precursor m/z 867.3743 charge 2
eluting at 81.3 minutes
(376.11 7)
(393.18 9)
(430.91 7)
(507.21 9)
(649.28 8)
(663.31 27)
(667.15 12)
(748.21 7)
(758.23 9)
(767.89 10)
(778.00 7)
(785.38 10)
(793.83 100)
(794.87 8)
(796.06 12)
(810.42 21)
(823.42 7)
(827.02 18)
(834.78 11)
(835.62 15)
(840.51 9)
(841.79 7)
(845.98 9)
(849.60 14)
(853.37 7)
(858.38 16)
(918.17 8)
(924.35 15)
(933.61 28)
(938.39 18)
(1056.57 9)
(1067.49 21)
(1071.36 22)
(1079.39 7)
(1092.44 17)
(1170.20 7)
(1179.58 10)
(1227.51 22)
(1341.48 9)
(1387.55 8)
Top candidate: [TMT6plex]-YNGVFQEC[Carbamidomethyl]C[Carbamidomethyl]QAE (prob. 99%)
Mods: a TMT 6/10/11-plex tag on the N-terminus, carbamidomethylation on C8 and carbamidomethylation on C9
Theoretical neutral mass: 1732.7388 Da
Mass error: -2.7 ppm
Share of listed intensity explained: 38%
Backbone bonds with an ion: 6 of 11
From protein: Albumin (ALB, P02769)
Residues: 184-195
Species: Bos taurus
Observed mass: 1732.734 Da
Order not shown by the fragments: N2-V4, Q10-E12
Marked peaks: 663.31 = b_4 | 1227.51 = b_8 or y_10 | 1071.36 = y_8 | 1067.49 = b_7 | 810.42 = b_5 | 938.39 = b_6 | 858.38 = precursor-18^2 | 924.35 = y_7 | 667.15 = y_5 | 507.21 = b_2 or y_4 | 393.18 = b_1 | 1341.48 = y_11 | 1387.55 = b_9 | 649.28 = y_5-18

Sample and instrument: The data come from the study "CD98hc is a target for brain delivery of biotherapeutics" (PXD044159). The material is from Homo sapiens. Cleavage enzyme: trypsin. Spectra were acquired by CID fragmentation; the instrument was Orbitrap Fusion. Fragment tolerance: 0.5 m/z.